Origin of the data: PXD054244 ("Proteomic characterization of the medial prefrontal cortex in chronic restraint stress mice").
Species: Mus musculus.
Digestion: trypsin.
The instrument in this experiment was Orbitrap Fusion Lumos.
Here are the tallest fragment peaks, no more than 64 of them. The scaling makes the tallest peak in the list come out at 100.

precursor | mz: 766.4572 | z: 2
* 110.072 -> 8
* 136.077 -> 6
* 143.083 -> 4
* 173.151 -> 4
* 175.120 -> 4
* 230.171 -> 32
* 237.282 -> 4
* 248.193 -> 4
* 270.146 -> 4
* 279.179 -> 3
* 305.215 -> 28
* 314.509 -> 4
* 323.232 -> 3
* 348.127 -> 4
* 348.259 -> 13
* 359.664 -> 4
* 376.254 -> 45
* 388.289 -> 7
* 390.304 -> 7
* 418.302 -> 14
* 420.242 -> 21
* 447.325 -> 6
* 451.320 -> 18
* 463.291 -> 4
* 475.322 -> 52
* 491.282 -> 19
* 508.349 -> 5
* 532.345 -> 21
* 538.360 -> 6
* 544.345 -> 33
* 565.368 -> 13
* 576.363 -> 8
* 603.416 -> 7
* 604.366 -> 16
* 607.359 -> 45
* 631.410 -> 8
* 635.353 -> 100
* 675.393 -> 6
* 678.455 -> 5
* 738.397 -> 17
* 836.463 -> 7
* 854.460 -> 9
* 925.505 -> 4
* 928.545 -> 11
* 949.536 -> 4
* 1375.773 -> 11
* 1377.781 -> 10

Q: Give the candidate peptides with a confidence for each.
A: (tmtpro)-DAIYSLGGK(tmtpro) (prob. 0.99)

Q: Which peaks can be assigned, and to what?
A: 451.320 y1, 508.349 y2, 565.368 y3, 678.455 y4, 928.545 y6, 420.242 b1, 491.282 b2, 604.366 b3, 854.460 b5, 836.463 b5-H2O, 949.536 b6-H2O, 463.291 a2, 576.363 a3, 136.077 imm Y, 305.215 whole tag

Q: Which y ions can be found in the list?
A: y1, y2, y3, y4 and y6.

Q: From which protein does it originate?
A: Kelch repeat and BTB domain-containing protein 4 (Kbtbd4, Q8R179), residues 346 to 354.

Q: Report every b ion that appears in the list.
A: b1, b2, b3 and b5.

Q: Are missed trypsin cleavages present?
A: None present.